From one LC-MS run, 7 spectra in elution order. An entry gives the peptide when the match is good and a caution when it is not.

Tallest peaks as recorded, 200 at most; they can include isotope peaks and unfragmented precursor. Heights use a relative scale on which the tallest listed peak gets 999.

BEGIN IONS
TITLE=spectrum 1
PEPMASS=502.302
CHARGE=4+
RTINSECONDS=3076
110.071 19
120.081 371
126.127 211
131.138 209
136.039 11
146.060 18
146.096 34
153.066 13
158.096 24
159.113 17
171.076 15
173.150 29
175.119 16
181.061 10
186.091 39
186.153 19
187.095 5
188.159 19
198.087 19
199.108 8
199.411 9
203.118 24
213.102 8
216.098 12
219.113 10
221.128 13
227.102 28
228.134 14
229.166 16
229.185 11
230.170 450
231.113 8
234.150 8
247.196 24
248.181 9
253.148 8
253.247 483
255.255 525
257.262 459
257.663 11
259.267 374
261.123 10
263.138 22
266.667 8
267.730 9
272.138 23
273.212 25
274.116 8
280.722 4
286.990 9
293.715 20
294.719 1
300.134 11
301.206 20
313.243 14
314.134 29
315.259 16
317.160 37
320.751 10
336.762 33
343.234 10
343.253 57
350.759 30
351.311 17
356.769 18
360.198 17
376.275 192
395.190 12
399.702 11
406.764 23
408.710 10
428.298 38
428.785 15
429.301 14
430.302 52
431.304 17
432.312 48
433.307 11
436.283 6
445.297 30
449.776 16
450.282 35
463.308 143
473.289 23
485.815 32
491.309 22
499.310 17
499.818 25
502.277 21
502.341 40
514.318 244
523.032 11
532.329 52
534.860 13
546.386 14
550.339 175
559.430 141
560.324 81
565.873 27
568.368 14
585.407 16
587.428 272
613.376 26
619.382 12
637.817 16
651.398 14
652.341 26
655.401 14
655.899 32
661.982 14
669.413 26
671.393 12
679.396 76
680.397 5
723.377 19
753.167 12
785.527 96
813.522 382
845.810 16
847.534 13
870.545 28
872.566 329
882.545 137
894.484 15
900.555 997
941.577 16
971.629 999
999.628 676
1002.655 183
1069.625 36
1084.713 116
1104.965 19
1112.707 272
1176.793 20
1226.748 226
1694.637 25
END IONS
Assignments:
376.28 y1
463.31 y2
550.34 y3
894.48 y6
587.43 b1
813.52 b3
900.56 b4
999.63 b5
1112.71 b6
1226.75 b7
655.40 b8^2
445.30 y2-18
532.33 y3-18
266.67 y3-18^2
679.40 y4-18
882.55 b4-18
491.31 b5-18^2
559.43 a1
785.53 a3
872.57 a4
971.63 a5
1084.71 a6
198.09 NT[-18.0106] internal
199.11 PE-28 internal
203.12 T[-18.0106]F-28 internal
213.10 T[-18.0106]F-18 internal
227.10 PE internal
228.13 LN internal
231.11 T[-18.0106]F internal
314.13 PES internal
120.08 immonium F
230.17 intact tag
126.13 tag reporter
131.14 tag reporter
680.40 y4-18 iso1
Likeliest peptide: [+229.1629]-K[+229.1629]PESVLNT[-18.0106]FSSK[+229.1629] (medium) / [+229.1629]-K[+229.1629]PESVLNTFS[-18.0106]SK[+229.1629] (very low)

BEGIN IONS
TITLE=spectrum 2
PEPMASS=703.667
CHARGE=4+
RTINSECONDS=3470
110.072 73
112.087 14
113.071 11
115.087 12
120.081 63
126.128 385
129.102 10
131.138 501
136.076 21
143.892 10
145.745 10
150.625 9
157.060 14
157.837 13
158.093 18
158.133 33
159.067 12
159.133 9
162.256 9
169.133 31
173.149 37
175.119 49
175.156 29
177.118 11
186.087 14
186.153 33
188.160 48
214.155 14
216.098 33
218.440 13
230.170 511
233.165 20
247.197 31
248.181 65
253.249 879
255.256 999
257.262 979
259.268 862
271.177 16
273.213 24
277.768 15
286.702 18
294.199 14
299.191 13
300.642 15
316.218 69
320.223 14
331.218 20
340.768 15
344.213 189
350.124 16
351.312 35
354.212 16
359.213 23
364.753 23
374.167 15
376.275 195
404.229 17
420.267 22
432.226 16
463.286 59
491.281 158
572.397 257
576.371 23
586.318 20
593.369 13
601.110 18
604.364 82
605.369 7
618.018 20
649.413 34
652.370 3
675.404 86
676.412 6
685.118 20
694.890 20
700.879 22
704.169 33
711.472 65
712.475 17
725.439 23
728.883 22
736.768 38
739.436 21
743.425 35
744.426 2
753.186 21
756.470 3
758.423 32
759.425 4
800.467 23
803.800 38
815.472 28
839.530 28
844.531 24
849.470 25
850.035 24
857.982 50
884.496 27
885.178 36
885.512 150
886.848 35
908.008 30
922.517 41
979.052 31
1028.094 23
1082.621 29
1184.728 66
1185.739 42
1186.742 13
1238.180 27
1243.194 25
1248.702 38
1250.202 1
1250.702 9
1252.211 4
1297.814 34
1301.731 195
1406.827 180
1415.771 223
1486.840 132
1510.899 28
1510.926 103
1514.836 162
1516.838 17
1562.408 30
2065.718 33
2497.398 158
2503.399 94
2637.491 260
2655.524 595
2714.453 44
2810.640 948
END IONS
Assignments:
376.28 y1
572.40 y3
286.70 y3^2
364.75 y4^2
1184.73 y8
1297.81 y9
649.41 y9^2
1510.93 y11
736.77 y16^3
344.21 b1
491.28 b2
604.36 b3
675.40 b4
1301.73 b8
1415.77 b9
1514.84 b10
857.98 b12^2
711.47 y4-17
839.53 y5-17
420.27 y5-17^2
849.47 b12-17^2
316.22 a1
463.29 a2
576.37 a3
1486.84 a10
112.09 immonium R-17
120.08 immonium F
230.17 intact tag
126.13 tag reporter
131.14 tag reporter
605.37 b3 iso1
676.41 b4 iso1
712.48 y4-17 iso1
1185.74 y8 iso1
1186.74 y8 iso2
Likeliest peptide: [+229.1629]-NFLAGD[-18.0106]K[+229.1629]DNVISQIQRPVK[+229.1629] (low) / [+229.1629]-NFLAGDK[+229.1629]D[-18.0106]NVISQIQRPVK[+229.1629] (low)

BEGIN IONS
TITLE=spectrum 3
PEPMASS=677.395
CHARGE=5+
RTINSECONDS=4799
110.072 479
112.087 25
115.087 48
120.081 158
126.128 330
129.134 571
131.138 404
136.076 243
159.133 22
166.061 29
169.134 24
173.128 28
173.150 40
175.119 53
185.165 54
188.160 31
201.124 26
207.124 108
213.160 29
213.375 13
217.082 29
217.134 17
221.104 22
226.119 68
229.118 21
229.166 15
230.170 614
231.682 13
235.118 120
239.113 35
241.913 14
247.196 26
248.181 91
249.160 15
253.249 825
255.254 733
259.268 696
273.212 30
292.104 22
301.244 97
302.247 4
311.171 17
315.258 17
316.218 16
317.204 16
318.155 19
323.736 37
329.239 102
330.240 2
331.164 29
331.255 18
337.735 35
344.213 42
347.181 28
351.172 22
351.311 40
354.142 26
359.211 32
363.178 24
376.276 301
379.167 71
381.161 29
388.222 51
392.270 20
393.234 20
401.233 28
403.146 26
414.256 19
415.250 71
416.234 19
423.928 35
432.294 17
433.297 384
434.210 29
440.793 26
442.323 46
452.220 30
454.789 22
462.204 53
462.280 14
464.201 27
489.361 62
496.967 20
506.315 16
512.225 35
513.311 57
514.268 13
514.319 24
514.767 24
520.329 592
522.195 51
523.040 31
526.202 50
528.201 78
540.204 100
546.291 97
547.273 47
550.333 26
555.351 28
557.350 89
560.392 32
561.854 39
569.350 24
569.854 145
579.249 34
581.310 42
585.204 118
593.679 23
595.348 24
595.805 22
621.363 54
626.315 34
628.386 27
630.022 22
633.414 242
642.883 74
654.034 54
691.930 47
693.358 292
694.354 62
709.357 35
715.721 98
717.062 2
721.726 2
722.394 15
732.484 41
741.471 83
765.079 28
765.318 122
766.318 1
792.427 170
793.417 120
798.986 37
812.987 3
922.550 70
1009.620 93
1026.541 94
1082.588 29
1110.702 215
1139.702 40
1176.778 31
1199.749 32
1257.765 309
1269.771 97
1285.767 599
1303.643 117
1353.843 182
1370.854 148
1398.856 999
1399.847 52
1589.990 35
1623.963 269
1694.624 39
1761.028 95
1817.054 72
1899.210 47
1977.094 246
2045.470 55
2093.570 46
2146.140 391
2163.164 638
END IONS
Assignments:
376.28 y1
433.30 y2
520.33 y3
633.41 y4
732.48 y5
630.02 y15^3
317.20 b1
337.74 b2^2
513.31 b5^2
569.85 b6^2
1285.77 b7
1398.86 b8
1623.96 b10
1761.03 b11
621.36 b12^3
1977.09 b13
2163.16 b15
721.73 b15^3
2146.14 b15-17
1257.77 a7
1370.85 a8
173.13 LS-28 internal
185.17 LV-28 internal
201.12 LS internal
213.16 LV internal
217.08 TD internal
221.10 HT-18 internal
226.12 PQ internal
239.11 HT internal
354.14 HTD internal
363.18 PQH internal
403.15 TDAD internal
579.25 PQHTD internal
110.07 immonium H
120.08 immonium F
136.08 immonium Y
230.17 intact tag
126.13 tag reporter
129.13 tag reporter
131.14 tag reporter
Likeliest peptide: [+229.1629]-SK[+229.1629]PH[+15.9949]TIFLPQHTDADYILVVLSGK[+229.1629] (low) / [+229.1629]-SK[+229.1629]P[+15.9949]HTIFLPQHTDADYILVVLSGK[+229.1629] (very low)

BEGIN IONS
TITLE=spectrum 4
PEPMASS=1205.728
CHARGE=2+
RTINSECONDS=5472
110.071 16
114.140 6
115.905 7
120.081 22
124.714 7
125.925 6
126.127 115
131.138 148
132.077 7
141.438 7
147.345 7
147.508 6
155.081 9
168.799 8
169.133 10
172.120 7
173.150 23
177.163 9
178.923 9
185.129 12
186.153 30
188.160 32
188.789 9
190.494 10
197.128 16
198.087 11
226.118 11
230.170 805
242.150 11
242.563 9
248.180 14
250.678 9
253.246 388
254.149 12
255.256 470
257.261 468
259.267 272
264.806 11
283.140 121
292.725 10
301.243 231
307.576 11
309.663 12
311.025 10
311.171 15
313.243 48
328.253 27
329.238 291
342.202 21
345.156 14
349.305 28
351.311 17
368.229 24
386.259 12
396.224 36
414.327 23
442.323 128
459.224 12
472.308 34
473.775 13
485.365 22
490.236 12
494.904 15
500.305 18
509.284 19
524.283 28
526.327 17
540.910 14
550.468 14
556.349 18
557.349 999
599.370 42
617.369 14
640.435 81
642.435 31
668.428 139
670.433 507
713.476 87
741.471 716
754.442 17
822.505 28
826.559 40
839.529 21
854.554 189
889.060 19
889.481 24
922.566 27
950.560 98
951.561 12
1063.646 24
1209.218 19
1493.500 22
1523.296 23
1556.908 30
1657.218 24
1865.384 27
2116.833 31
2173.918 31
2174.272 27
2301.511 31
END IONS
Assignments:
889.48 y8
1556.91 y12
329.24 b1
442.32 b2
557.35 b3
670.43 b4
741.47 b5
854.55 b6
301.24 a1
414.33 a2
642.44 a4
713.48 a5
826.56 a6
155.08 PG internal
169.13 PV-28 internal
185.13 LA internal
197.13 PV internal
242.15 QL internal
283.14 PGQ internal
311.17 PVN internal
342.20 LDL internal
396.22 PGQL internal
472.31 NK[+229.1629] internal
524.28 PGQLQ internal
668.43 PVNK[+229.1629] internal
822.51 PVNK[+229.1629]PG internal
120.08 immonium F
230.17 intact tag
126.13 tag reporter
131.14 tag reporter
Likeliest peptide: [+229.1629]-VLDLAIPVNK[+229.1629]PGQLQSFL (medium)

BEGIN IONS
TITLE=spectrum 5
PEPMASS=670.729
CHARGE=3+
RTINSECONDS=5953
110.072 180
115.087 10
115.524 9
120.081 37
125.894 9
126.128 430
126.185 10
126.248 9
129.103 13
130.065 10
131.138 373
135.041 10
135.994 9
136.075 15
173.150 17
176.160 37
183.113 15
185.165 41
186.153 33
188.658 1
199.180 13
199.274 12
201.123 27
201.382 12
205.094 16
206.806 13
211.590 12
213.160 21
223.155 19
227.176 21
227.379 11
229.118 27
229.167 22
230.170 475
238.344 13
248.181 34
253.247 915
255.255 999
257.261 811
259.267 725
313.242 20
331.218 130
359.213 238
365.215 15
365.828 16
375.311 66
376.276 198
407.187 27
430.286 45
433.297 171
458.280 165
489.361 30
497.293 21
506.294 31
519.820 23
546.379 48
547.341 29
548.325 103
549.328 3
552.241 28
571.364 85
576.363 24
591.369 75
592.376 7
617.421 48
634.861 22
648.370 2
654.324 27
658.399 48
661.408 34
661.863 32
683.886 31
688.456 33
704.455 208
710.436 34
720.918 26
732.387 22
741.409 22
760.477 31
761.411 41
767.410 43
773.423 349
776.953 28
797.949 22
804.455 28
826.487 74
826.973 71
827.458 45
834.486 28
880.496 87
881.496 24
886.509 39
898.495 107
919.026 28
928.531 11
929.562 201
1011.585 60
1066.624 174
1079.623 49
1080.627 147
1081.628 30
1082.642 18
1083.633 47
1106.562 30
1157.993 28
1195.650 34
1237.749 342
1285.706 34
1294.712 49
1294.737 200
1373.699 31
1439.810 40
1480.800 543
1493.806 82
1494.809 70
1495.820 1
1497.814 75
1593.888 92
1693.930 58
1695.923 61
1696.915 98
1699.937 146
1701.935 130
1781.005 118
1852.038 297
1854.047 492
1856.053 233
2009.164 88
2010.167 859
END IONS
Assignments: none made
Likeliest peptide: no peptide assigned

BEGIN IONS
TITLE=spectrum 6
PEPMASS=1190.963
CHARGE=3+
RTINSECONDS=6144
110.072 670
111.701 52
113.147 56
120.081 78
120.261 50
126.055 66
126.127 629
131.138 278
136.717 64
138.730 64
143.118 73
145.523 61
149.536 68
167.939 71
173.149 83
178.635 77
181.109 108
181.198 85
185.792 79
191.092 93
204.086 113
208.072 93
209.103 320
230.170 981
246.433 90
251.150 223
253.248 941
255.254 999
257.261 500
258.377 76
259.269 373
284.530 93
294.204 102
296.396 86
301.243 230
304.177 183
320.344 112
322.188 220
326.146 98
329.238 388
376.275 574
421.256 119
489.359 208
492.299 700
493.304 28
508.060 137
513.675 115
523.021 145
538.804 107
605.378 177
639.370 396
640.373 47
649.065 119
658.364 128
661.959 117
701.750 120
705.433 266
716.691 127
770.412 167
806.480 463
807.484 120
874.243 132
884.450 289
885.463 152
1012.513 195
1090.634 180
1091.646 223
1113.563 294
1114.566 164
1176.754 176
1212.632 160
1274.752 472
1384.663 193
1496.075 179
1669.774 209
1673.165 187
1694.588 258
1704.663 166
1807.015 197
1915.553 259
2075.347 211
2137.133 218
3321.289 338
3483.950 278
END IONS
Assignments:
376.28 y1
489.36 y2
705.43 y4
806.48 y5
1090.63 y8
1274.75 y10
329.24 b1
492.30 b2
639.37 b3
770.41 b4
884.45 b5
1012.51 b6
1113.56 b7
1212.63 b8
1384.66 b10
301.24 a1
322.19 LHA internal
421.26 GLLH internal
110.07 immonium H
120.08 immonium F
230.17 intact tag
126.13 tag reporter
131.14 tag reporter
493.30 b2 iso1
640.37 b3 iso1
807.48 y5 iso1
1091.65 y8 iso1
1114.57 b7 iso1
Likeliest peptide: [+229.1629]-VYFMNQTVGN[+0.9840]AC[+45.9877]GTIGLLHALGNITSEIK[+229.1629] isolated at M+1 (medium) / [+229.1629]-VYFMNQTVGNAC[+45.9877]GTIGLLHALGNITSEIK[+229.1629] isolated at M+2 (very low)

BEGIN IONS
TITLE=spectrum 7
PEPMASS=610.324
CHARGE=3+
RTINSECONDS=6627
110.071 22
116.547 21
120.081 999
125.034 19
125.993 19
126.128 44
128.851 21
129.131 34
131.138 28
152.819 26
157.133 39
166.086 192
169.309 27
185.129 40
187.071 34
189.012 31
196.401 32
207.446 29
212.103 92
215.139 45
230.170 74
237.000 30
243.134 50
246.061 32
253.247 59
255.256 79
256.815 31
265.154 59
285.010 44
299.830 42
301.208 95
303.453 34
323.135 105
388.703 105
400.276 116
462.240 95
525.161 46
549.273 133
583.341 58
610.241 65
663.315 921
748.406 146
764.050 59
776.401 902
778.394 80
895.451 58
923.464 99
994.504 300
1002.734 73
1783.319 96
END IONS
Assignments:
166.09 y1
265.15 y2
301.21 b1
400.28 b2
549.27 b3
663.32 b4
776.40 b5
923.46 b6
994.50 b7
748.41 a5
157.13 AL-28 internal
185.13 AL internal
187.07 EG internal
215.14 LE-28 internal
243.13 LE internal
120.08 immonium F
230.17 intact tag
126.13 tag reporter
129.13 tag reporter
131.14 tag reporter
Likeliest peptide: [+229.1629]-AVC[+45.9877]NLFALEGATVVF (fairly high)

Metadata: Derived from Lathyrus oleraceus subsp. oleraceus. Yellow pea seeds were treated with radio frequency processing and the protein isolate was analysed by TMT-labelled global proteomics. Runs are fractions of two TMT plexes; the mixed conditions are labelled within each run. Conditions of this sample: material: seed protein isolate. The digesting enzyme was trypsin. Instrument: Q Exactive.